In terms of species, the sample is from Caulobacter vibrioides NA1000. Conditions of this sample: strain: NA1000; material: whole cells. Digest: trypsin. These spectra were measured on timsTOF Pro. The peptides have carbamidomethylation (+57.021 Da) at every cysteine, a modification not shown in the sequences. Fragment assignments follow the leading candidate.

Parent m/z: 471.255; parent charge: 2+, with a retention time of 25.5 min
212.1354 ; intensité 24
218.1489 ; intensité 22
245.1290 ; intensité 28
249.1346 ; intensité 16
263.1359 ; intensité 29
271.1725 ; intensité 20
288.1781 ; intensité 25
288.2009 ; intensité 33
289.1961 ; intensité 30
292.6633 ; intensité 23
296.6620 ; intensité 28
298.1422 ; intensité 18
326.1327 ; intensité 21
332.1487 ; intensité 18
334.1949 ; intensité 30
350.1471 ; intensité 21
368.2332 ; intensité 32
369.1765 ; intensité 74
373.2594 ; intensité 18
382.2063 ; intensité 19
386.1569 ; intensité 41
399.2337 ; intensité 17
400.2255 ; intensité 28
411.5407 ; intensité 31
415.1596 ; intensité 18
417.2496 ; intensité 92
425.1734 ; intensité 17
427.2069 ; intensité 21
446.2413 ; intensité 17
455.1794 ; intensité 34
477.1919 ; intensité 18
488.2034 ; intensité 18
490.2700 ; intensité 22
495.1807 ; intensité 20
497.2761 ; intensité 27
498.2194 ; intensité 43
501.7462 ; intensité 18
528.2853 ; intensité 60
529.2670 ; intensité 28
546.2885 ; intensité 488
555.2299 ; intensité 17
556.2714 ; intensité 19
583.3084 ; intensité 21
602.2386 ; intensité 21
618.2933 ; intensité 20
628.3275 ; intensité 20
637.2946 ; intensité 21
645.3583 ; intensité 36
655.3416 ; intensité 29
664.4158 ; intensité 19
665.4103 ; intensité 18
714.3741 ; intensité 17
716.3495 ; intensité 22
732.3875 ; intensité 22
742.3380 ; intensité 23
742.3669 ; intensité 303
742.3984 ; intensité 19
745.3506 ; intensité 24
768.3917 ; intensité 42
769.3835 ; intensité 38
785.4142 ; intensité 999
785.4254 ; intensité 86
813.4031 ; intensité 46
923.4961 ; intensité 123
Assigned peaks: 288.20 (y2) | 417.25 (y3) | 546.29 (y4) | 645.36 (y5) | 714.37 (y6) | 785.41 (y7) | 271.17 (y2-NH3) | 399.23 (y3-H2O) | 400.23 (y3-NH3) | 528.29 (y4-H2O) | 529.27 (y4-NH3) | 628.33 (y5-NH3) | 768.39 (y7-NH3) | 298.14 (S(-18.01)VE internal) | 369.18 (AS(-18.01)VE internal)
Best hit: GVAS(-18.01)VEELR
Chance of being right: 75%
Alternative assignments: something unlisted, 25%
Measured neutral mass: 940.495 Da